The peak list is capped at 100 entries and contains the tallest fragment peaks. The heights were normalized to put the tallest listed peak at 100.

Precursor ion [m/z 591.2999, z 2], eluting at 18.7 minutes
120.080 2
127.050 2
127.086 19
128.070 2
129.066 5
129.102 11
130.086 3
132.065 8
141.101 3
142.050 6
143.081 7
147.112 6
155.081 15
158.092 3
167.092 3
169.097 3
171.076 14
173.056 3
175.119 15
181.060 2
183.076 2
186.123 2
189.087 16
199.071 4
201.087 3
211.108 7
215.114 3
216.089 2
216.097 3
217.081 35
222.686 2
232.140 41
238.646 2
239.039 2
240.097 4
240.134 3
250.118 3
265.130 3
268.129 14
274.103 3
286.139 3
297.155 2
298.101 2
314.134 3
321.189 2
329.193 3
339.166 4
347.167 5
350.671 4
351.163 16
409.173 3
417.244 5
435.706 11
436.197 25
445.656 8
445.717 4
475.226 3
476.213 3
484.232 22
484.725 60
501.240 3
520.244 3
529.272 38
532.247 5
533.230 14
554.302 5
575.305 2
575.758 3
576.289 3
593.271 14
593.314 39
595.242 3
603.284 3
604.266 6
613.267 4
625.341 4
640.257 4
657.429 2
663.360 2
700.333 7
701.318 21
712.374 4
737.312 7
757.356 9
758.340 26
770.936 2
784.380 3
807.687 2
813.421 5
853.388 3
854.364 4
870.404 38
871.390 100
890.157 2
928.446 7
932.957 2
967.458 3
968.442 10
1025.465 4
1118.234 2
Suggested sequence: [+43.0058]-LGPLGAPGEDGR
Estimated confidence: 0.90
Runners-up: [+43.0058]-LGPLGPAGEDGR (0.10)
Modifications: carbamylation on the N-terminus | Molecular formula: C49H80N16O18 | Species: Homo sapiens | Observed mass: 1180.585 Da
Assigned peaks (top candidate): 129.102 [a1]; 158.092 [y1-NH3]; 175.119 [y1]; 186.123 [a2]; 215.114 [y2-NH3]; 232.140 [y2]; 347.167 [y3]; 351.163 [y7++]; 476.213 [y4]; 533.230 [y5]; 701.318 [y7]; 758.340 [y8]

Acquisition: The sample was prepared from Homo sapiens. Conditions of this sample: clinical group: histologically normal; time: adult; material: esophagus; extract: basic reversed-phase peptide fractionation; method: basic reversed-phase fractionation, LTQ Orbitrap Elite; fraction: 17. The proteins had been digested by trypsin. Precursor fragmentation: HCD.